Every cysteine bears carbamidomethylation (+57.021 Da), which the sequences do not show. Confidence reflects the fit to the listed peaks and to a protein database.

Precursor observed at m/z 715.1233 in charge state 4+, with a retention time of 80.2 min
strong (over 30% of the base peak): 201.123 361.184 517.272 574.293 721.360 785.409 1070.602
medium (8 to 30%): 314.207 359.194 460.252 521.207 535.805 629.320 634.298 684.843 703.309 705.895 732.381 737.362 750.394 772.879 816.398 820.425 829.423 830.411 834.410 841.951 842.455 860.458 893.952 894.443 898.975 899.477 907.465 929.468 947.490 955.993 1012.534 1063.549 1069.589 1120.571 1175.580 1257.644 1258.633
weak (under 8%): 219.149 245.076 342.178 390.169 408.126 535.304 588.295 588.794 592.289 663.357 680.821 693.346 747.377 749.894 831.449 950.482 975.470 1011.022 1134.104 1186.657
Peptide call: TVIMM(ox)ELINNIAIQHGGVSVFGGVGER (60%); TVIM(ox)MELINNIAIQHGGVSVFGGVGER (35%)
Localization is not certain.
Source protein: ATP synthase subunit beta (atpD, P26527); Neutral mass: 2856.464 Da
Ions assigned (top candidate): 201.123: b2; 314.207: b3; 342.178: INN internal; 361.184: y3; 390.169: M(ox)EL internal; 408.126: MM(ox)E internal; 460.252: y4; 517.272: y5; 521.207: IMM(ox)E internal; 574.293: y6; 592.289: b5; 629.320: y13++; 684.843: y14-NH3++; 693.346: y14++; 703.309: b6-H2O; 721.360: y7; 749.894: y15++; 785.409: y16++; 816.398: b7-H2O; 820.425: y8; 834.410: b7; 841.951: y17++; 842.455: y17++ iso1; 860.458: b15-H2O++; 898.975: y18++; 899.477: y18++ iso1; 907.465: y9; 947.490: b8; 955.993: y19++; 1011.022: b19-NH3++; 1012.534: y20++; 1063.549: y11; 1120.571: y12; 1175.580: b10; 1257.644: y13

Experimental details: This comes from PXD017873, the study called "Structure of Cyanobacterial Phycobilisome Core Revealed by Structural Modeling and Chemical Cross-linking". organism=Synechocystis sp. PCC 6803 substr. GT-S. The sample: treatment: BS3 chemical cross-linking. Enzyme used for proteolysis: trypsin. MS/MS acquired on Q Exactive HF.